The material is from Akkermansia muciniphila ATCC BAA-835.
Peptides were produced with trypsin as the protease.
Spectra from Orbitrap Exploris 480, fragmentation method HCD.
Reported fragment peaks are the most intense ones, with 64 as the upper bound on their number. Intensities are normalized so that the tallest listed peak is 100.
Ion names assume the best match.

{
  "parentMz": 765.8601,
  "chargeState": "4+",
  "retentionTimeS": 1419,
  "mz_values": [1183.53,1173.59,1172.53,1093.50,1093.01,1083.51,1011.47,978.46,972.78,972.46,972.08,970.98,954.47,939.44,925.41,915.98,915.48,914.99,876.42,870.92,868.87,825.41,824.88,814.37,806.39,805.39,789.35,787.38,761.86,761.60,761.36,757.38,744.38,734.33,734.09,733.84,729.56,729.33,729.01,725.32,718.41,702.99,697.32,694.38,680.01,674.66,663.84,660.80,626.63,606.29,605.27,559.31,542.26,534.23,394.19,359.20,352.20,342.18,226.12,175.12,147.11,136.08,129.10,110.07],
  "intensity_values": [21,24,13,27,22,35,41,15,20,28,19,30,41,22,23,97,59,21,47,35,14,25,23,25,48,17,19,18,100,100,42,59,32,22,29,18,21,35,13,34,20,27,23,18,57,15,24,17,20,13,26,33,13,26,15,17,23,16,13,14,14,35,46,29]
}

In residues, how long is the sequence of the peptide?
Residue count: 27.

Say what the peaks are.
110.07 (imm(H)) | 129.10 (y1-H2O) | 136.08 (imm(Y)) | 147.11 (y1) | 394.19 (b7-H2O++) | 534.23 (b4) | 542.26 (y8++) | 605.27 (b5) | 626.63 (y16+++) | 660.80 (b12++) | 674.66 (y18+++) | 694.38 (y5) | 702.99 (b20+++) | 725.32 (b13++) | 729.01 (y19+++) | 733.84 (y12-NH3++) | 761.36 (p-H2O++++) | 761.60 (p-NH3++++) | 761.86 (p-NH3++++ 13C) | 787.38 (b7-H2O) | 789.35 (b15++) | 805.39 (b7) | 806.39 (y14++) | 824.88 (b16++) | 870.92 (y15++) | 876.42 (b8) | 925.41 (b18++) | 939.44 (y16++) | 954.47 (y7) | 1011.47 (y18++) | 1083.51 (y8) | 1093.01 (y19++) | 1183.53 (b11)

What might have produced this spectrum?
RFDDALSAYGSHEGAASNKEEMLRYDK (99%)

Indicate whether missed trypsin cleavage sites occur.
Missed cleavage count: 3; located after R1, K19 and R24.

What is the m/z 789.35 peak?
The ion observed at m/z 789.35 is b15++. It represents the first 15 residues (RFDDALSAYGSHEGA), charge 2+.